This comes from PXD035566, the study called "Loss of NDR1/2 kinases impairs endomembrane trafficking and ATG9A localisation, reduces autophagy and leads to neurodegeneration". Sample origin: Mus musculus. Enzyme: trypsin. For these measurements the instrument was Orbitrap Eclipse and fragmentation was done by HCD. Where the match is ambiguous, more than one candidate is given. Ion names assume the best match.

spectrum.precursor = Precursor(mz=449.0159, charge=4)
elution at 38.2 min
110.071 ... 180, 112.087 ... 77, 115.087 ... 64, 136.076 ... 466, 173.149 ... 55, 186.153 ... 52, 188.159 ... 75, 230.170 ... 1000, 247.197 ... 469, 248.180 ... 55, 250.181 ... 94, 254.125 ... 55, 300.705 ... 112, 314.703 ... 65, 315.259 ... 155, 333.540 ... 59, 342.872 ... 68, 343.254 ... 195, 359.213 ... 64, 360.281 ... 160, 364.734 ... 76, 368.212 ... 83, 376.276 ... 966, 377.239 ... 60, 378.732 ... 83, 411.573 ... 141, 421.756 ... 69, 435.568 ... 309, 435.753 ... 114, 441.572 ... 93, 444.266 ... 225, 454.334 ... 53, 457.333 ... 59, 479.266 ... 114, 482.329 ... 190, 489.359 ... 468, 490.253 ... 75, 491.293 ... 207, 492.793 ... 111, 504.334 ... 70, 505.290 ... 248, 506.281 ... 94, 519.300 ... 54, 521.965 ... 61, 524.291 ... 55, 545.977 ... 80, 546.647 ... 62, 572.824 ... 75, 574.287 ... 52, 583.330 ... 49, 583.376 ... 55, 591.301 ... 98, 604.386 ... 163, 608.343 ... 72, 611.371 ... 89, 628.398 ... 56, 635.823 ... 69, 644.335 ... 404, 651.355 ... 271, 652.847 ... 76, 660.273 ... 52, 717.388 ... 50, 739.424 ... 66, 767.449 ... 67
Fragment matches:
  112.087 Imm-R-17
  136.076 Imm-Y
  230.170 whole tag
  250.181 b2(2+)
  314.703 b3(2+)
  315.259 a1
  342.872 b6(3+)
  343.254 b1
  376.276 y1
  378.732 b4(2+)
  435.568 b8(3+)
  435.753 b5(2+)
  482.329 b2-17
  489.359 y2
  505.290 b6-17(2+)
  519.300 y6(2+)
  583.330 y7(2+)
  604.386 y3
  611.371 b3-17
  628.398 b3
  644.335 b8-17(2+)
  652.847 b8(2+)
  717.388 y9-17(2+)
  739.424 b4-17
  767.449 y4
Candidate: (tmt)-IREQNRYDLK(tmt)
Reliability: 99%
Calculated mass: 1792.0361 Da
Precursor mass error: -0.9 ppm
Explained intensity: 59%
Cleavages seen: 9 of 9
From protein: Gamma-adducin (Add3, Q9QYB5)